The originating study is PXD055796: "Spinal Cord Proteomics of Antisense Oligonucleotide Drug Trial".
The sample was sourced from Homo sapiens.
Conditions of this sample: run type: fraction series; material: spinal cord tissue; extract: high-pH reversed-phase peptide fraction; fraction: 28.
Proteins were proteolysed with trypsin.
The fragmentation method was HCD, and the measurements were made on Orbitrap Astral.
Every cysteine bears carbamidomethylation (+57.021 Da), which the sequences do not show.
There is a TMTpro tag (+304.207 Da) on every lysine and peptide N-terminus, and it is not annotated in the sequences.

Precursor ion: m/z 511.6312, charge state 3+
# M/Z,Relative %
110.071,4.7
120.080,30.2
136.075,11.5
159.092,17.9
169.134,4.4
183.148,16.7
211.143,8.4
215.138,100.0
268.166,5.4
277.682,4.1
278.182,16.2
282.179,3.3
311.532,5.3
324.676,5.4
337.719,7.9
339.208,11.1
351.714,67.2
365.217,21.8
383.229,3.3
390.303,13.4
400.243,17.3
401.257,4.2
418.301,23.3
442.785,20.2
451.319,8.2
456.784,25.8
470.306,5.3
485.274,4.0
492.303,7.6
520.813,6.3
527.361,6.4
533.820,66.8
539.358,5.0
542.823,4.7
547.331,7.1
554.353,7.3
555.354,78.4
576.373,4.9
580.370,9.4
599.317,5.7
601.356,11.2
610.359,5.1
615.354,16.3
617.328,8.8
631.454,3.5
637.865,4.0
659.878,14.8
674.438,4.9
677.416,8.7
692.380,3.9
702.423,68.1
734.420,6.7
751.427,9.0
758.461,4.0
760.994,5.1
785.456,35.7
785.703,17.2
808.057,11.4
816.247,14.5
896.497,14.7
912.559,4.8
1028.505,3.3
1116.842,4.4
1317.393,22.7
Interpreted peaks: 215.14: y2, 555.35: b2, 702.42: b3, 351.71: b3(2+), 533.82: b7-H2O(2+), 120.08: imm. F, 456.78: b5(2+), 418.30: b1, 400.24: b4(2+), 183.15: int(PL-CO), 615.35: b8-H2O(2+), 278.18: b2(2+), 659.88: b9(2+), 390.30: a1, 136.08: imm. Y, 617.33: int(PLATYA), 211.14: int(PL), 492.30: b6(2+), 734.42: y7, 527.36: a2, 268.17: y3-H2O, 674.44: a3, 912.56: b5, 542.82: b7(2+), 110.07: imm. H, 282.18: int(PLA), 383.23: int(PLAT)
Shortlist:
1. IHFPLATYAPV - firm, 99%
Modified residues: only the fixed ones
Elemental formula: C69[13C]7H114N14[15N]2O17
Calculated mass: 1531.8723 Da
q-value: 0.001
Observed mass: 1531.872 Da
Residues whose order the peaks leave open: Y8-A9, P10-V11